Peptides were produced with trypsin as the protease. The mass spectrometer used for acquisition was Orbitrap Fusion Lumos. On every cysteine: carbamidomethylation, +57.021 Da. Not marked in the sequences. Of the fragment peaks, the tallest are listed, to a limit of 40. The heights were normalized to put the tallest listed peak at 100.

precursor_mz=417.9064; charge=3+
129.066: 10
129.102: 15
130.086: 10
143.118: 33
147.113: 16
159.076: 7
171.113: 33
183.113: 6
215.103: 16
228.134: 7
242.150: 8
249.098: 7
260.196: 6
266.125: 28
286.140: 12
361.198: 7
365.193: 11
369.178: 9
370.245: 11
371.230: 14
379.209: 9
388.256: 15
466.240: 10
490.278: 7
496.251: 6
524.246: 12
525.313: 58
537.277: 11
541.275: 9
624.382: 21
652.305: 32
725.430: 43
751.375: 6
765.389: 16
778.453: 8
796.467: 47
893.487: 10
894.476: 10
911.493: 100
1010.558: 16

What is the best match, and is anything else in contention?
LGAVDATVHQLK - 0.99

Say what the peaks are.
911.493 y(8), 525.313 y(4), 796.467 y(7), 725.430 y(6), 171.113 b(2), 143.118 a(2), 266.125 int(HQ), 624.382 y(5), 1010.558 y(9), 215.103 int(VD), 147.113 y(1), 388.256 y(3), 129.102 y(1)-H2O, 371.230 y(3)-NH3, 286.140 int(AVD), 370.245 y(3)-H2O, 365.193 int(VHQ), 129.066 int(GA), 893.487 y(8)-H2O, 466.240 int(TVHQ), 130.086 y(1)-NH3, 379.209 int(HQL), 778.453 y(7)-H2O, 242.150 b(3), 228.134 int(GAV), 260.196 y(2)

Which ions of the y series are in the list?
y1, y2, y3, y4, y5, y6, y7, y8 and y9.

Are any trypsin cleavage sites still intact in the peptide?
It has none.

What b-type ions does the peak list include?
b2 and b3.